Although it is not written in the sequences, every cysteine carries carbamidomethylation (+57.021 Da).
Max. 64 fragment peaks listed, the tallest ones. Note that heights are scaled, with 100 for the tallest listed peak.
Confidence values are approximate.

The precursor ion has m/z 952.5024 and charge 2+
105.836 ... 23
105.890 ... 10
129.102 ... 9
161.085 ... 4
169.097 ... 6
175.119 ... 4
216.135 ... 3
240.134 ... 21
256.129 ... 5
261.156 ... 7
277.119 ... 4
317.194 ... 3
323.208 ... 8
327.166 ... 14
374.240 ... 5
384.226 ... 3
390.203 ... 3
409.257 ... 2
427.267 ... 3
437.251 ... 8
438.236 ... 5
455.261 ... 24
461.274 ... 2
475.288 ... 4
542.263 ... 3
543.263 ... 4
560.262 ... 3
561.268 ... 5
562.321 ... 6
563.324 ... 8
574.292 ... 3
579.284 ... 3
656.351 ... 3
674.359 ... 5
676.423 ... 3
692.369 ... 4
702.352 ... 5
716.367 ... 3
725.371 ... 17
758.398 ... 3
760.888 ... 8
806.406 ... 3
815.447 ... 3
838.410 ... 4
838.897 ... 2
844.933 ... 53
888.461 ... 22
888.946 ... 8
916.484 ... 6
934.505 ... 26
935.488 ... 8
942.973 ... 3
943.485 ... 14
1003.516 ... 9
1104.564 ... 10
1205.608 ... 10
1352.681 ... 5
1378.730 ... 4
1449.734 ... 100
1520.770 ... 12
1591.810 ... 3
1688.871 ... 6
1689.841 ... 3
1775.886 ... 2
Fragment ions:
y1+ +R 175.119
y3+ +AA 317.194
y5+ +QE 574.292
y6+ +Q 702.352
y8+ +TL 916.484
y9+ +S 1003.516
y10+ +T 1104.564
y11+ +T 1205.608
y12+ +F 1352.681
y13+ +P 1449.734
y13++ 725.371
y14+ +A 1520.770
y14++ 760.888
y15+ +A 1591.810
y16+ +P 1688.871
y16++ 844.933
y17+ +S 1775.886
b2+ +KS 216.135
b4+ +PA 384.226
b5+ +A 455.261
y13-H2O++ 716.367
b5-H2O+ 437.251
b5-NH3+ 438.236
a5+ 427.267
parent-H2O++ 943.485
internal-PA 169.097
internal-PAA 240.134
internal-SPA 256.129
internal-SPAA 327.166
Possible sequences:
1. KSPAAPFTTSTLQQEAAR - 90%
Molecular formula: C82H134N24O28
Theoretical neutral mass: 1902.9799 Da
Cleavages seen: 14 of 17
Protein match: DNA topoisomerase 1 (topA, A0A139L1X4)
Precursor neutral mass: 1902.990 Da
Order taken from the database: T11-L12, Q14-E15

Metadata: Proteolysis was carried out with trypsin. Run on Orbitrap Exploris 480, fragmented with HCD.